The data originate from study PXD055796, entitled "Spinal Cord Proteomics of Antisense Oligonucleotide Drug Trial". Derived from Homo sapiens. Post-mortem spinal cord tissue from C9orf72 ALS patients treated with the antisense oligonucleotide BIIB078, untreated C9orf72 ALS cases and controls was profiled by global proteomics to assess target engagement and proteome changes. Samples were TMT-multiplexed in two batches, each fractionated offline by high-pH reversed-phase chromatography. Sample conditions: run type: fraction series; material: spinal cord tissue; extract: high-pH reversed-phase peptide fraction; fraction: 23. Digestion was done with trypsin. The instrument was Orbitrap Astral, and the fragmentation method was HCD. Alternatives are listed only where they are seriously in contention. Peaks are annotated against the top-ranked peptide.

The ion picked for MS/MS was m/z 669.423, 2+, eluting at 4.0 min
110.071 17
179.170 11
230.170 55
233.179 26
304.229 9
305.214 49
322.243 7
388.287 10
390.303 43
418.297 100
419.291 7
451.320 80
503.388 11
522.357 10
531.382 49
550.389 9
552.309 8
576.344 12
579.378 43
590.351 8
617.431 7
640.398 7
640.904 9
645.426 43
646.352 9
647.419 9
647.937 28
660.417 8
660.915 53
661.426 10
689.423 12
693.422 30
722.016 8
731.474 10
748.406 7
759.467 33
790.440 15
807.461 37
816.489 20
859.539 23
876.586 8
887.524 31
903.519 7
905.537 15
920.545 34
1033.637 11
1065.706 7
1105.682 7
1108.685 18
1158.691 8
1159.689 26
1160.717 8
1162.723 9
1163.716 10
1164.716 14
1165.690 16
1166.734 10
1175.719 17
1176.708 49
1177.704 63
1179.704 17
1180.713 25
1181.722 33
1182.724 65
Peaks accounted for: 418.30 is b1, 451.32 is y1, 660.92 is parent-NH3²⁺, 305.21 is whole tag, 531.38 is b2, 579.38 is y3, 390.30 is a1, 645.43 is b3, 807.46 is y5, 920.55 is y6, 759.47 is b4, 887.52 is b6, 693.42 is y4, 816.49 is b5, 790.44 is y5-NH3, 503.39 is a2, 522.36 is y2, 731.47 is a4, 660.42 is parent-H2O²⁺, 617.43 is a3, 903.52 is y6-NH3
Peptide call: [TMTpro]-LLNNGAK[TMTpro]
Confidence in the match: near certain, 99%
Molecular formula: C47[13C]14H106N12[15N]4O16
Matched intensity: 49%
Peptide ends: one end was not made by the enzyme
Residues the ladder does not order: none